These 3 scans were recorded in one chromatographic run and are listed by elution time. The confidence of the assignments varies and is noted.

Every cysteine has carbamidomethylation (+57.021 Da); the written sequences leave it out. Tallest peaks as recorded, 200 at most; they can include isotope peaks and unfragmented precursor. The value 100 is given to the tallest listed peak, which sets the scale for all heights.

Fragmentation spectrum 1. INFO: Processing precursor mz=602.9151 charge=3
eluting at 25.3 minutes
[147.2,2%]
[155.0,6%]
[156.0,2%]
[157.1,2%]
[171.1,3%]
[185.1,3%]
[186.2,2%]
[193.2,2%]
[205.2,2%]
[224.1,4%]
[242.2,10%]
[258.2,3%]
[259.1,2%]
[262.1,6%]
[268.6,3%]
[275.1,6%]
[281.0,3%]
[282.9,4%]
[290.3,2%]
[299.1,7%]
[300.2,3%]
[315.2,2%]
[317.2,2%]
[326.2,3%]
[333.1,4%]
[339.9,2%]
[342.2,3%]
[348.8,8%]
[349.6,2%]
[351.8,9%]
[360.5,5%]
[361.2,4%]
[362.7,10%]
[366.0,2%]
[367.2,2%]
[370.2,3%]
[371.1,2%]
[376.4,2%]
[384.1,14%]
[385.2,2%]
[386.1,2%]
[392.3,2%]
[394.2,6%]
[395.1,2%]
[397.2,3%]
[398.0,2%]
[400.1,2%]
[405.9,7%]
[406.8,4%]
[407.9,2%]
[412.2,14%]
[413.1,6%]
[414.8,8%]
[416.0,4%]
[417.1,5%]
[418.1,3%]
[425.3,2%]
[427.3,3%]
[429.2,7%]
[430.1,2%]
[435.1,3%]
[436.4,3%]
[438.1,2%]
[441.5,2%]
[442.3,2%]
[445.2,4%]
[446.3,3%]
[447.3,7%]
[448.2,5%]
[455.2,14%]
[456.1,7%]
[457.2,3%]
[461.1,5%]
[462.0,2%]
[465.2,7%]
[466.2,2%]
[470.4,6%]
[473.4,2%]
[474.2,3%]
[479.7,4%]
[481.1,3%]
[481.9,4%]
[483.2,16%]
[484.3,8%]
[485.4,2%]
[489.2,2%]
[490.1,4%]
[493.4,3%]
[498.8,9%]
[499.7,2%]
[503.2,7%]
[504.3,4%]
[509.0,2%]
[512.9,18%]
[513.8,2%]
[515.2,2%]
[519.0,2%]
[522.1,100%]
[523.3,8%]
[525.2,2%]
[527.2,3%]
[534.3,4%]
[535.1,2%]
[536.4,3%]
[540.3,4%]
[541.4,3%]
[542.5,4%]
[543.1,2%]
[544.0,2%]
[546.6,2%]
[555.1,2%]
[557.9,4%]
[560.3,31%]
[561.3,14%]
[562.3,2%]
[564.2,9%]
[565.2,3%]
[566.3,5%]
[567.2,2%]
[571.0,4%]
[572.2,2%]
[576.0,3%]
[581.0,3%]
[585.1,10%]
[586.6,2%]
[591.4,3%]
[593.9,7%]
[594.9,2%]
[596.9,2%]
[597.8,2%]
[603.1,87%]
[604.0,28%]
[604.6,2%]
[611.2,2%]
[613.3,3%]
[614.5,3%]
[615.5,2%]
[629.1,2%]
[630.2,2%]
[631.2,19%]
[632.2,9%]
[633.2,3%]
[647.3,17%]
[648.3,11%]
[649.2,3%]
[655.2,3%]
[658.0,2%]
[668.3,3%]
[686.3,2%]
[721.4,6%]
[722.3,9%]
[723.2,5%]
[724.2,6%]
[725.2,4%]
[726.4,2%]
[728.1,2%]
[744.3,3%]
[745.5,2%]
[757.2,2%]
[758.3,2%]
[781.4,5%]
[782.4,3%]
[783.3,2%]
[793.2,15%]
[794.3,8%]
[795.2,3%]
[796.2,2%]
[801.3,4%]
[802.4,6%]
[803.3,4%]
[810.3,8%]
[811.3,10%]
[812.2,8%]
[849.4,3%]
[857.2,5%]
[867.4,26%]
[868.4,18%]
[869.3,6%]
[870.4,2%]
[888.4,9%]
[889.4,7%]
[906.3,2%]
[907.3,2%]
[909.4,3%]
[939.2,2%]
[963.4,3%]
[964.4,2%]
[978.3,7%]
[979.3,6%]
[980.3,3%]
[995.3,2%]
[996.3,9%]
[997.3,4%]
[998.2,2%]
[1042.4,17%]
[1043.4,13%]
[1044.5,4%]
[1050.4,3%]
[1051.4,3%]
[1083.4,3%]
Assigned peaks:
y2 +DK: 262.1
y3 +A: 333.1
y5 +LN: 560.3
y6 +S: 647.3
y7 +Y: 810.3
y8 +G: 867.4
b2 +HH: 275.1
b3 +C: 435.1
b4 +E: 564.2
b5 +C: 724.2
b5²⁺: 362.7
b6 +S: 811.3
b8 +QG: 996.3
b8²⁺: 498.8
b6-H2O: 793.2
y5 iso1: 561.3
b4 iso1: 565.2
b6-H2O iso1: 794.3
y8 iso1: 868.4
b8 iso1: 997.3
Interpretation: HHCECSQGYSLNADK picked at isotope +1
Certainty: very strong
Also possible: none
Bonds covered: 11 of 14

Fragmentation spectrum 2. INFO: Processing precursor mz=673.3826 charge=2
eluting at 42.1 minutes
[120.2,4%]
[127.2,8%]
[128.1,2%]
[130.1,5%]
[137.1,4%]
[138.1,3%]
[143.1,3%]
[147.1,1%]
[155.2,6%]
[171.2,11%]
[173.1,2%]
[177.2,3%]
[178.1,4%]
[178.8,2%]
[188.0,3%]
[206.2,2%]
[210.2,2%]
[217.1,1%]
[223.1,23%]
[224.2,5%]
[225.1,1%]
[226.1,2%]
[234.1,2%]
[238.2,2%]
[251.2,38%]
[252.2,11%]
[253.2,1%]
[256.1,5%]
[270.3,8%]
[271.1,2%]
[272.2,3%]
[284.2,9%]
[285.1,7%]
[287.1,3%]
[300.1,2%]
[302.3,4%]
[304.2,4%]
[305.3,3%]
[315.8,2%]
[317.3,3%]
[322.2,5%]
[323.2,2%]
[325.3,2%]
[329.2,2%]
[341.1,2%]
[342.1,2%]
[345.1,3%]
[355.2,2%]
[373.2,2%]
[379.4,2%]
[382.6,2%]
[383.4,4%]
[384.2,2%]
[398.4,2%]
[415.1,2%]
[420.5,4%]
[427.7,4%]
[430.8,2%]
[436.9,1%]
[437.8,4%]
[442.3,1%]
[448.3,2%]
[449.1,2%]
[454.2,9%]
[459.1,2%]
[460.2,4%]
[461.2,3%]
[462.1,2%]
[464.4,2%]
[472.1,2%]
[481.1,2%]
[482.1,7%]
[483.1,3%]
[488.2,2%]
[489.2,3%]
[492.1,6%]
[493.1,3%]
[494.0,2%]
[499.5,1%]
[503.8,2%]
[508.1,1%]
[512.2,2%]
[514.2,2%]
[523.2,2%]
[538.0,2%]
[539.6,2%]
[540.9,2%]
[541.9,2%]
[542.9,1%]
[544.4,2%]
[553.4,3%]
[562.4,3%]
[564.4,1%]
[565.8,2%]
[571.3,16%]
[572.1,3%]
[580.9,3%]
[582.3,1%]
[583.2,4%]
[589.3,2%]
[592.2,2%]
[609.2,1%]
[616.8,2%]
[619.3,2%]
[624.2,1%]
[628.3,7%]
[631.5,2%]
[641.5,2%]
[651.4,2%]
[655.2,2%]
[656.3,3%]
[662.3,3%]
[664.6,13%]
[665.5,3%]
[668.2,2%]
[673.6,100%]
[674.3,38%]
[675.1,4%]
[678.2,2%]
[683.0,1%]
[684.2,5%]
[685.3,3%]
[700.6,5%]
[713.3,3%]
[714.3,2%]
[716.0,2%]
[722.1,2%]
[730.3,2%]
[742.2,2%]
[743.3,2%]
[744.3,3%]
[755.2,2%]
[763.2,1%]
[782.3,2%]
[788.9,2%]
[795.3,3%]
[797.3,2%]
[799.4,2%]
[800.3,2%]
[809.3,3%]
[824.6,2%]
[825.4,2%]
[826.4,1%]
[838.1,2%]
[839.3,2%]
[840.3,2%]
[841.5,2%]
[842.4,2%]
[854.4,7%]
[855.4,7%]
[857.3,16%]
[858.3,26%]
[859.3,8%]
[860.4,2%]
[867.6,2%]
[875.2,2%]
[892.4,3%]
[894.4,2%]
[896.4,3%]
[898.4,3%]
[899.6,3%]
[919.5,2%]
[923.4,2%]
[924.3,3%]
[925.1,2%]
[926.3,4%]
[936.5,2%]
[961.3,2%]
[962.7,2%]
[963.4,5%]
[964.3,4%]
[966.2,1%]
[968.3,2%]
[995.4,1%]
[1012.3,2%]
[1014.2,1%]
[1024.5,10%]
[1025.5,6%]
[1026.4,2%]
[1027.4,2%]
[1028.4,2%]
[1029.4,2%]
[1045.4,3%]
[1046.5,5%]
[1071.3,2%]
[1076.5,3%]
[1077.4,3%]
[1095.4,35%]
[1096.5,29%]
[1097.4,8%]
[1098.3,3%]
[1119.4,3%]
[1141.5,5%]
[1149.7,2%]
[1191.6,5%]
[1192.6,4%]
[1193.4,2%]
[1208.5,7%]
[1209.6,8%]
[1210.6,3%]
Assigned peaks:
y1 +K(+8): 155.2
y2 +D: 270.3
y3 +I: 383.4
y4 +A: 454.2
y5 +E: 583.2
y6 +T: 684.2
y8 +GL: 854.4
y8²⁺: 427.7
y10 +GL: 1024.5
y11 +A: 1095.4
y12 +L: 1208.5
b2 +HL: 251.2
b3 +A: 322.2
b5 +GL: 492.1
b7 +GL: 662.3
b9 +TE: 892.4
b10 +A: 963.4
b11 +I: 1076.5
b12 +D: 1191.6
y1-H2O: 137.1
b3-H2O: 304.2
a2: 223.1
precursor-H2O²⁺: 664.6
b5 iso1: 493.1
y6 iso1: 685.3
y10 iso1: 1025.5
y11 iso1: 1096.5
b12 iso1: 1192.6
Interpretation: HLAGLGLTEAIDK(+8)
Certainty: very strong
Also possible: none
Precursor mass error: +1.0 ppm
Bonds covered: 10 of 12

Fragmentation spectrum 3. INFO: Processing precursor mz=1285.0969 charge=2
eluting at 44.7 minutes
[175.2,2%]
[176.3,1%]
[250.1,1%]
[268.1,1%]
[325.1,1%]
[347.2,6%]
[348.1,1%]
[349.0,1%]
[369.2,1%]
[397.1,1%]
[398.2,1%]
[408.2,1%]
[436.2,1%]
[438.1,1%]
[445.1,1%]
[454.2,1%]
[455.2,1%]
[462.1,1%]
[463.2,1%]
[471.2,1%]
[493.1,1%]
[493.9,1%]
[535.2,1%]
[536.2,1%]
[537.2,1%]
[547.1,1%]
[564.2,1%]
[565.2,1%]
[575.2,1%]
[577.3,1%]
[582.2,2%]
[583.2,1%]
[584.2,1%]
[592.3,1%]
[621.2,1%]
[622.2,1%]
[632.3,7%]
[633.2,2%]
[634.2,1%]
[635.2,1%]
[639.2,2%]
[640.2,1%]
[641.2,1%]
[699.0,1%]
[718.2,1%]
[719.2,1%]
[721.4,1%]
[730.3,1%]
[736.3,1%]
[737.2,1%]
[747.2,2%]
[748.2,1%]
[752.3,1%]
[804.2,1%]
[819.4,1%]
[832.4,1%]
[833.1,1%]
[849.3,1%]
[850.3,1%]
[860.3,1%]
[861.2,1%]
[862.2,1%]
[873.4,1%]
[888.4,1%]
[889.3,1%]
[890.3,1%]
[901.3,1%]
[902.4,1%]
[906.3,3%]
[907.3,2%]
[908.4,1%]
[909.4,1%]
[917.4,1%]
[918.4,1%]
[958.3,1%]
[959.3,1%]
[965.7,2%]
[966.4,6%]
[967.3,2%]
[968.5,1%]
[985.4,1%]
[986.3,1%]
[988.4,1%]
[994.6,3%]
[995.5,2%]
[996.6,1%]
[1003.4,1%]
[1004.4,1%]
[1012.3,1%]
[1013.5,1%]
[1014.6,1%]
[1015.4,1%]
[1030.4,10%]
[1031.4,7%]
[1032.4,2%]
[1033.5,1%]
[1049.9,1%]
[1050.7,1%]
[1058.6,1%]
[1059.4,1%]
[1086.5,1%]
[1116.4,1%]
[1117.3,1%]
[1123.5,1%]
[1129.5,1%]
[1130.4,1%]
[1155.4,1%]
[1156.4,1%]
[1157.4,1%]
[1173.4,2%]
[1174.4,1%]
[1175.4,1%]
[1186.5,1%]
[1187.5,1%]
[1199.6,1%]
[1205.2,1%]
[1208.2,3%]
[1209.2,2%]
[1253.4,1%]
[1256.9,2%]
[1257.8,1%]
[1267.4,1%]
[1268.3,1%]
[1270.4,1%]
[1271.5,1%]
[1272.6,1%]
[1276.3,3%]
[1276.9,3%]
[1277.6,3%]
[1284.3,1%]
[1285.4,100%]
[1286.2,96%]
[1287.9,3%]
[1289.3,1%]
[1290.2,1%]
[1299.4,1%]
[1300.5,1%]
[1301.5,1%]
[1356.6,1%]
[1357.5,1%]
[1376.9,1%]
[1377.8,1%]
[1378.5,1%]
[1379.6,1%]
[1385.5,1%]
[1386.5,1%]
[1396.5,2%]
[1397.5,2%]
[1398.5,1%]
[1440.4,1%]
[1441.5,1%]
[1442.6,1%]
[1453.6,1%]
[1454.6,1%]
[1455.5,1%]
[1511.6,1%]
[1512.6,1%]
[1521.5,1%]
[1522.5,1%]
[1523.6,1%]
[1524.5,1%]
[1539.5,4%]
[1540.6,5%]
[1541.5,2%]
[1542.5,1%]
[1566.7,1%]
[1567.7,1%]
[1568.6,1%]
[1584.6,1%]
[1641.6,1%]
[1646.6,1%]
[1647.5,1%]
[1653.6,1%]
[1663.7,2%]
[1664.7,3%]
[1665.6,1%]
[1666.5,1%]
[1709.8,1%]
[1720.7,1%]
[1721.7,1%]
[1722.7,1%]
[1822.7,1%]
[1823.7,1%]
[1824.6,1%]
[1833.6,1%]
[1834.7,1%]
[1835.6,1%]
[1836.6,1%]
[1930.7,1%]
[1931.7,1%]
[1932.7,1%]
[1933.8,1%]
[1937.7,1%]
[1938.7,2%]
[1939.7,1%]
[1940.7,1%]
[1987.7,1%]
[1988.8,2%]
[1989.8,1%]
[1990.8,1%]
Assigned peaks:
y1 +R: 175.2
y3 +GD: 347.2
y4 +D: 462.1
y5 +I: 575.2
y6 +G: 632.3
y7 +D: 747.2
y8 +I: 860.3
y9 +G: 917.4
y10 +P(ox): 1030.4
y11 +V: 1129.5
y12 +G: 1186.5
y13 +P(ox): 1299.4
y14 +P: 1396.5
y15 +G: 1453.6
y16 +P(ox): 1566.7
y17 +P: 1663.7
y18 +G: 1720.7
y19 +P(ox): 1833.6
y20²⁺ +P: 966.4
y21²⁺ +G: 994.6
y22²⁺ +Q: 1058.6
y25²⁺ +P(ox)GE: 1208.2
y26²⁺ +P: 1256.9
b3 +GPP(ox): 268.1
b4 +G: 325.1
b5 +E: 454.2
b6 +Q: 582.2
b7 +G: 639.2
b8 +P: 736.3
b9 +P(ox): 849.3
b10 +G: 906.3
b11 +P: 1003.4
b12 +P(ox): 1116.4
b13 +G: 1173.4
b14 +P: 1270.4
b17 +P(ox)GV: 1539.5
b19 +P(ox)G: 1709.8
b20 +I: 1822.7
b21 +D: 1937.7
y10-H2O: 1012.3
y10-NH3: 1013.5
y14-H2O: 1378.5
y17-NH3: 1646.6
b3-H2O: 250.1
b5-H2O: 436.2
b6-H2O: 564.2
b6-NH3: 565.2
b7-H2O: 621.2
b8-NH3: 719.2
b10-H2O: 888.4
b10-NH3: 889.3
b11-H2O: 985.4
b11-NH3: 986.3
b13-NH3: 1156.4
b17-NH3: 1522.5
a17: 1511.6
precursor-H2O²⁺: 1276.3
b5 iso1: 455.2
y4 iso1: 463.2
b6 iso1: 583.2
y6 iso1: 633.2
b7 iso1: 640.2
b8 iso1: 737.2
y7 iso1: 748.2
b9 iso1: 850.3
b10-NH3 iso1: 890.3
b10 iso1: 907.3
y9 iso1: 918.4
y10-NH3 iso1: 1014.6
y10 iso1: 1031.4
b12 iso1: 1117.3
y11 iso1: 1130.4
b13-NH3 iso1: 1157.4
b13 iso1: 1174.4
y12 iso1: 1187.5
b14 iso1: 1271.5
y13 iso1: 1300.5
y14 iso1: 1397.5
b17-NH3 iso1: 1523.6
b17 iso1: 1540.6
y16 iso1: 1567.7
y17-NH3 iso1: 1647.5
y18 iso1: 1721.7
b20 iso1: 1823.7
y19 iso1: 1834.7
Interpretation: GPP(ox)GEQGPP(ox)GPP(ox)GPP(ox)GVP(ox)GIDGIDGDR
Certainty: moderate
Also possible: none

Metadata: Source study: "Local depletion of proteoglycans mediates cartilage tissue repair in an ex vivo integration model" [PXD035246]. The biological source of the sample is Sus scrofa domesticus. Explants homogenized in Tris with inhibitors, reduced with DTT, alkylated with iodoacetamide, GuHCl resuspension, trypsin digestion, C18 SPE; nanoLC on 50 cm EASY-Spray C18, 60 min gradient, Orbitrap Fusion Lumos DDA with CID ion-trap MS2. The sample: material: articular cartilage explant; medium: SILAC DMEM with 10% dialyzed FBS, heavy arginine and lysine. Cleaved with trypsin. Spectra were acquired by HCD fragmentation; the instrument was Orbitrap Fusion Lumos. The fragment scans are low resolution (about ±0.5 m/z).